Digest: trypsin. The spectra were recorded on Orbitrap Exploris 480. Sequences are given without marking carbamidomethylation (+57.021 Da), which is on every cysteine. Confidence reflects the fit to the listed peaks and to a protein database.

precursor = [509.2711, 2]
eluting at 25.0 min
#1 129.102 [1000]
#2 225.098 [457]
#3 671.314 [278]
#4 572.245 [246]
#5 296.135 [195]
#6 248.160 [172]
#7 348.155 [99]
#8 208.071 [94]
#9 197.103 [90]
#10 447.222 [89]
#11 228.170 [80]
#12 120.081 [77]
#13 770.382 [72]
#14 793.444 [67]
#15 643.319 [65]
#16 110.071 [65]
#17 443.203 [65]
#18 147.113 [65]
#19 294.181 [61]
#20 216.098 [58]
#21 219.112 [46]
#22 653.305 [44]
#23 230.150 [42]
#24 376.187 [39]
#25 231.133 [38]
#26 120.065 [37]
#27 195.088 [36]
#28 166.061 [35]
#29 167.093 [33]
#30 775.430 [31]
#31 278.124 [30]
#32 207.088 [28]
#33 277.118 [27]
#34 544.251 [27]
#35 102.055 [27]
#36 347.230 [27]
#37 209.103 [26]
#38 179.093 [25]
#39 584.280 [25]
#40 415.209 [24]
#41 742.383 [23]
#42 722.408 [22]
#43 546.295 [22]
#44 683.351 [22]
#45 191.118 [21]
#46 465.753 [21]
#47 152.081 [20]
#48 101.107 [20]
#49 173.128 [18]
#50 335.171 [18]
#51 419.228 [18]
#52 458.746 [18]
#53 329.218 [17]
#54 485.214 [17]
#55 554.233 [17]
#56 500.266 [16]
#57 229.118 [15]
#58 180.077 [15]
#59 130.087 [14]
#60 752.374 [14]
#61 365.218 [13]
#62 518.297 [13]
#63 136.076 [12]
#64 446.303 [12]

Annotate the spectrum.
y1+ 120.065, y2+ 248.160, y3+ 347.230, y6+ 722.408, y7+ 793.444, y8++ 465.753, b2+ 225.098, b3+ 296.135, b4+ 443.203, b5+ 572.245, b6+ 671.314, b7+ 770.382, y1-H2O+ 102.055, y2-H2O+ 230.150, y2-NH3+ 231.133, y3-H2O+ 329.218, y7-H2O+ 775.430, b2-H2O+ 207.088, b3-H2O+ 278.124, b5-H2O+ 554.233, b6-H2O+ 653.305, b7-H2O+ 752.374, a2+ 197.103, a4+ 415.209, a5+ 544.251, a6+ 643.319, a7+ 742.383, precursor-H2O++ 500.266, internal AF-CO 191.118, internal HA 209.103, internal AF 219.112, internal VK 228.170, internal EV 229.118, internal FE 277.118, internal AFE 348.155, internal FEV 376.187, internal AFEV 447.222, internal HAFE 485.214, Imm-K 101.107, Imm-H 110.071, Imm-F 120.081

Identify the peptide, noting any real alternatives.
  SHAFEVVKT 99%

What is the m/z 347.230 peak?
You are looking at y3+ at m/z 347.230, which corresponds to the last 3 residues (VKT), charge 1+.